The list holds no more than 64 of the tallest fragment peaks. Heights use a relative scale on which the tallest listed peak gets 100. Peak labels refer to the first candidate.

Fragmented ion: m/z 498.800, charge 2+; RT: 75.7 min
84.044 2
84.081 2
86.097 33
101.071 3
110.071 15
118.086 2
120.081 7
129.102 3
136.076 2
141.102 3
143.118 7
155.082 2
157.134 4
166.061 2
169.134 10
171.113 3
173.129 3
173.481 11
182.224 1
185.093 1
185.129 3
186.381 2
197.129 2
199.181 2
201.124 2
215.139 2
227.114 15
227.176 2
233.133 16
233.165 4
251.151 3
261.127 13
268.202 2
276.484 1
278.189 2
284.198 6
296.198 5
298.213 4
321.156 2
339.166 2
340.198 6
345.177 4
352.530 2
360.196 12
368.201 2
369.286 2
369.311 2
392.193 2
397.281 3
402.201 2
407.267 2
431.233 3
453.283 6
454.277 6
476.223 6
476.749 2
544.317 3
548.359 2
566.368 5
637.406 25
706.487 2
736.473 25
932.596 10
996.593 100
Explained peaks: 227.114 -> y2 +HA | 340.198 -> y3 +I | 453.283 -> y4 +I | 566.368 -> y5 +I | 637.406 -> y6 +A | 736.473 -> y7 +V | 261.127 -> b2 +M[Oxidation]L | 360.196 -> b3 +V | 431.233 -> b4 +A | 544.317 -> b5 +I | 454.277 -> b8(2+) +IIH | 197.129 -> b2-CH4SO | 296.198 -> b3-CH4SO | 706.487 -> b7-CH4SO | 233.133 -> a2 | 996.593 -> parent | 143.118 -> int(VA-CO) | 157.134 -> int(AI-CO) | 171.113 -> int(VA) | 185.129 -> int(AI) | 199.181 -> int(II-CO) | 227.176 -> int(II) | 251.151 -> int(IH) | 284.198 -> int(LVA) | 298.213 -> int(AII) | 397.281 -> int(LVAI) | 86.097 -> immonium L/I | 110.071 -> immonium H
Possible identities:
* M[Oxidation]LVAIIIHA - confident, 99%
Modifications: oxidation on M1
Formula: C46H81N11O11S
Theoretical neutral mass: 995.5838 Da
Bonds covered: 7 of 8
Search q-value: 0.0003
Observed mass: 995.585 Da
Residues whose order the peaks leave open: M1-L2

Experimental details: The sample material stems from Homo sapiens. Conditions of this sample: run type: fraction series; strain: SK-N-MC expressing HLA-A*02:01; material: cells; health: Ewing sarcoma; treatment: untreated; extract: HLA class I peptides (bb7.2 immunoprecipitation); fraction: 10. Digestion protocol: none (no protease). Which instrument? Orbitrap Fusion.